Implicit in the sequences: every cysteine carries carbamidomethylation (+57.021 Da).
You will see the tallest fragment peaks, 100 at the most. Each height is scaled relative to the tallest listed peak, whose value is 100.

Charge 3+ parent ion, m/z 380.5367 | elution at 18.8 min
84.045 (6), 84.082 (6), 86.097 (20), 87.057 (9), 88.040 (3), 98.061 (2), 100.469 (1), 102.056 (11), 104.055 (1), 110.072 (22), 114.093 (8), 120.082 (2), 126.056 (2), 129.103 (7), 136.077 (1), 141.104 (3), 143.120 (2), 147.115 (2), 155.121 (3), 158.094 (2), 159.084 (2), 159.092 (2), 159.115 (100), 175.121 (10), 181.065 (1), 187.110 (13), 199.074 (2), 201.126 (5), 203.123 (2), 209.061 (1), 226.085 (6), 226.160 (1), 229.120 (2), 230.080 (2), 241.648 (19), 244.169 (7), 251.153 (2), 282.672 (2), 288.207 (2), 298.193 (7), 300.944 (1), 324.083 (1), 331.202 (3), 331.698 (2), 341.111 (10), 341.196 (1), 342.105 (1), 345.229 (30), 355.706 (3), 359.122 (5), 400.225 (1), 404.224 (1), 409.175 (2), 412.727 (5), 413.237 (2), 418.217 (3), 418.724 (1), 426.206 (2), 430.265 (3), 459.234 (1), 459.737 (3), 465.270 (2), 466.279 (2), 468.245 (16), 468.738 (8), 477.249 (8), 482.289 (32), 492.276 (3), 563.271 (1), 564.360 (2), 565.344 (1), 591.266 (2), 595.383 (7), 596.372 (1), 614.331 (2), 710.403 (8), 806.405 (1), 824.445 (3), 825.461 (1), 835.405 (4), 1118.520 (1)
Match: SVENDIHGLR - firm, 99%
Modified residues: none
Formula: C47H78N16O17
Calculated mass: 1138.5731 Da
Protein match: Keratin, type I cytoskeletal 18 (KRT18, P05783)
Cleavage: one end was not made by the enzyme
Residues whose order the peaks leave open: S1-V2
Annotation: 84.045 (imm. E-H2O), 86.097 (imm. L/I), 87.057 (imm. N), 88.040 (imm. D), 102.056 (imm. E), 110.072 (imm. H), 158.094 (y1-NH3), 159.115 (a2), 175.121 (y1), 187.110 (b2), 201.126 (internal VE-CO), 229.120 (internal VE), 230.080 (internal ND), 241.648 (y4(2+)), 251.153 (internal IH), 288.207 (y2), 298.193 (y5(2+)), 341.111 (internal END-H2O), 345.229 (y3), 355.706 (y6(2+)), 359.122 (internal END), 412.727 (y7(2+)), 468.245 (y8-H2O(2+)), 468.738 (y8-NH3(2+)), 477.249 (y8(2+)), 482.289 (y4), 710.403 (y6), 824.445 (y7)

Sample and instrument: The material is from Homo sapiens. Conditions of this sample: strain: HK-2; material: cells; treatment: sodium oxalate. Digestion: trypsin. The measurements used Q Exactive as the mass spectrometer and HCD for fragmentation.